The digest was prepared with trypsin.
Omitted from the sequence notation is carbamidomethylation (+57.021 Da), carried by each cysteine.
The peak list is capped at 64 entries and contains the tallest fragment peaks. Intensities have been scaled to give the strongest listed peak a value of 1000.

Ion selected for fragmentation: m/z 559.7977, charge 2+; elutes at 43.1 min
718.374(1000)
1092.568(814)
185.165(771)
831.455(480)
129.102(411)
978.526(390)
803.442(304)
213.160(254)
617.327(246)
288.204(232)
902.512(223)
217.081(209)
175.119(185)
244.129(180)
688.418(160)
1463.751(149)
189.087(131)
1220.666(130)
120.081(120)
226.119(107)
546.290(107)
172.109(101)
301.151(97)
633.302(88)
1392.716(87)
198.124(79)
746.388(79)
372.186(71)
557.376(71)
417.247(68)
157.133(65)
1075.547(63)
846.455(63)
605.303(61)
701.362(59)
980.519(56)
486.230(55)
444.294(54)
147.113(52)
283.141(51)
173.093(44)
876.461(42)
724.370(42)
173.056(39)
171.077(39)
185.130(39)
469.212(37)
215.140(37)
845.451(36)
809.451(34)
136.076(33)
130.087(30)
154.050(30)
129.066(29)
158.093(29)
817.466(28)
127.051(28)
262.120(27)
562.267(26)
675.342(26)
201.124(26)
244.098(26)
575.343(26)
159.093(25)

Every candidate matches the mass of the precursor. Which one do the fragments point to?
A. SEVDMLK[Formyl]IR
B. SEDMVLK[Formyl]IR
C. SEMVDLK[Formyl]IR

Choice A, SEVDMLK[Formyl]IR. For the b and y ions, the match counts are 8 for A, 6 for B and 6 for C.

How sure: 0.90
Peak labels: y1 +R (175.119), y2 +I (288.204), y3 +K[Formyl] (444.294), y4 +L (557.376), y5 +M (688.418), y6 +D (803.442), y7 +V (902.512), b2 +SE (217.081), y1-NH3 (158.093), a2 (189.087)